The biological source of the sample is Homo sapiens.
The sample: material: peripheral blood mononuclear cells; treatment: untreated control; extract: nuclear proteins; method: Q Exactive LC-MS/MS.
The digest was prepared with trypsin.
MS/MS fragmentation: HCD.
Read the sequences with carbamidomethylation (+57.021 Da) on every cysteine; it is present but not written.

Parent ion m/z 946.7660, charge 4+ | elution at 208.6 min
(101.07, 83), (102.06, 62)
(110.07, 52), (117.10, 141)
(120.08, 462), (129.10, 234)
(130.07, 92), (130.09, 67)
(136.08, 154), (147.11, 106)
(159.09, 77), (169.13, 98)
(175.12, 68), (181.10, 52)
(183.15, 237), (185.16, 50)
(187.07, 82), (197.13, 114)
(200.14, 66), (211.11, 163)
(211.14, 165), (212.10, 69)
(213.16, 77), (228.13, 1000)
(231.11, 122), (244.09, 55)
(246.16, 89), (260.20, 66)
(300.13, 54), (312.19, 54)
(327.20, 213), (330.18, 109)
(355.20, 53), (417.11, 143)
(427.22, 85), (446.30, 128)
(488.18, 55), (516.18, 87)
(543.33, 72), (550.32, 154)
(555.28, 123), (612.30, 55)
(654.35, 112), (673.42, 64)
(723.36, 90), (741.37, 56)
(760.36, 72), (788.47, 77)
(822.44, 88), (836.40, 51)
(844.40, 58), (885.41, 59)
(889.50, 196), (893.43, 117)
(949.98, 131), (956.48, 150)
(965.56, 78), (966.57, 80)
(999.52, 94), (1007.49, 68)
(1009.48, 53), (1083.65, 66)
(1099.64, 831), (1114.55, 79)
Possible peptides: {"VQVPNM(ox)QDKTEWKLNGQVLVFTLPLTDQVSVIK": "fairly high, 90%"}
Mods: oxidation on M6
Calculated mass: 3783.0281 Da
Precursor error: +1.8 ppm
Bond coverage: 8 of 32
Taxon: Homo sapiens
Neutral mass: 3783.035 Da
Peak labels:
(101.07, 83) [imm. Q], (102.06, 62) [imm. E]
(110.07, 52) [n/a], (117.10, 141) [n/a]
(120.08, 462) [imm. F], (129.10, 234) [y1-H2O+]
(130.07, 92) [n/a], (130.09, 67) [y1-NH3+]
(136.08, 154) [n/a], (147.11, 106) [y1+]
(159.09, 77) [imm. W], (169.13, 98) [internal VP-CO]
(175.12, 68) [n/a], (181.10, 52) [n/a]
(183.15, 237) [internal LP-CO], (185.16, 50) [internal VL-CO]
(187.07, 82) [n/a], (197.13, 114) [internal VP]
(200.14, 66) [a2+], (211.11, 163) [b2-NH3+]
(211.14, 165) [internal LP], (212.10, 69) [internal PN]
(213.16, 77) [internal VL], (228.13, 1000) [b2+]
(231.11, 122) [n/a], (244.09, 55) [internal QD]
(246.16, 89) [n/a], (260.20, 66) [y2+]
(300.13, 54) [n/a], (312.19, 54) [internal TLP]
(327.20, 213) [b3+], (330.18, 109) [n/a]
(355.20, 53) [n/a], (417.11, 143) [n/a]
(427.22, 85) [internal PLTD], (446.30, 128) [y4+]
(488.18, 55) [n/a], (516.18, 87) [n/a]
(543.33, 72) [n/a], (550.32, 154) [y10++]
(555.28, 123) [internal PLTDQ], (612.30, 55) [n/a]
(654.35, 112) [internal PLTDQV], (673.42, 64) [y6+]
(723.36, 90) [n/a], (741.37, 56) [n/a]
(760.36, 72) [n/a], (788.47, 77) [n/a]
(822.44, 88) [n/a], (836.40, 51) [n/a]
(844.40, 58) [n/a], (885.41, 59) [n/a]
(889.50, 196) [y8+], (893.43, 117) [n/a]
(949.98, 131) [n/a], (956.48, 150) [n/a]
(965.56, 78) [n/a], (966.57, 80) [n/a]
(999.52, 94) [n/a], (1007.49, 68) [n/a]
(1009.48, 53) [n/a], (1083.65, 66) [n/a]
(1099.64, 831) [y10+], (1114.55, 79) [n/a]